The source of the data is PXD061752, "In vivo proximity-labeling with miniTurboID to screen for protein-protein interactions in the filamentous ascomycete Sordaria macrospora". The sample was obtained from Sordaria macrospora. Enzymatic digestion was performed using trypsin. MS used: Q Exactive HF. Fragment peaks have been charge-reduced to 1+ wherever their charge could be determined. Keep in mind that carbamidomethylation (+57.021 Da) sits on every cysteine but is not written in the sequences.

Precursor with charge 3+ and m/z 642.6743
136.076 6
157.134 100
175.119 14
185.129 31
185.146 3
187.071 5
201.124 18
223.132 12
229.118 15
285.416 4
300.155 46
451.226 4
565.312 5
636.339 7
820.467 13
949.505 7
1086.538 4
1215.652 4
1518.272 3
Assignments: 175.12 -> y1+ +R, 565.31 -> y4+ +YNL, 636.34 -> y5+ +A, 820.47 -> y7+ +AL, 949.51 -> y8+ +E, 185.13 -> b2+ +AL, 300.16 -> b3+ +D, 157.13 -> a2+, 187.07 -> int GE, 201.12 -> int LD-CO, 229.12 -> int LD, 451.23 -> int HEAL, 136.08 -> imm(Y)
Top hit: ALDLGELGAHEALAYNLR 90%
PTMs: none | Bonds covered: 7 of 17 | Protein: TOM70 protein (SMACR_07824, A0A8S8ZQ78) | Neutral mass: 1925.001 Da